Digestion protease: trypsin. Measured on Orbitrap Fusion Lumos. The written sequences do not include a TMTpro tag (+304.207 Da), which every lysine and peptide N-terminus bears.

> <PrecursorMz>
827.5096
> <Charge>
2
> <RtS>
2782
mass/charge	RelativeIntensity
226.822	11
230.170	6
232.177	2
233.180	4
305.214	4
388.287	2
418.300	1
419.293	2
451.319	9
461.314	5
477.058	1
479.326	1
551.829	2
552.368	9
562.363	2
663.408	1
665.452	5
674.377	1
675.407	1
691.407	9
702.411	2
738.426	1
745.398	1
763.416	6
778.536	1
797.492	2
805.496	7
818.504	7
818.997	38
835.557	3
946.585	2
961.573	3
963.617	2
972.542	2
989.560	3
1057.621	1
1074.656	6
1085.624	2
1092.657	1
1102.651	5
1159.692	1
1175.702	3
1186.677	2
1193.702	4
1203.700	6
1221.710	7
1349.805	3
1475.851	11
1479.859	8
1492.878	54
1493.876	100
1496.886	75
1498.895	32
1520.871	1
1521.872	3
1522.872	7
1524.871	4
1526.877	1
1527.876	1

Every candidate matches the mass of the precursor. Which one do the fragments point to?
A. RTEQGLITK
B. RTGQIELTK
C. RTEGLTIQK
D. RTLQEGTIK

(A)
The counts of b and y ions that match are 15 for A, 11 for B, 8 for C and 8 for D.

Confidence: confident, 99%
Fragment annotation: 818.997 = precursor-NH3^2 | 451.319 = y1 | 691.407 = b3 | 552.368 = y2 | 818.504 = precursor-H2O^2 | 1203.700 = b8 | 1074.656 = y7-H2O | 1102.651 = b7 | 461.314 = b1 | 665.452 = y3 | 305.214 = whole tag | 1193.702 = y8 | 989.560 = b6 | 835.557 = y5 | 961.573 = a6 | 1175.702 = y8-H2O | 972.542 = b6-NH3 | 963.617 = y6 | 1085.624 = b7-NH3 | 551.829 = b7^2 | 1186.677 = b8-NH3 | 562.363 = b2 | 946.585 = y6-NH3 | 663.408 = a3 | 778.536 = y4 | 674.377 = b3-NH3 | 1092.657 = y7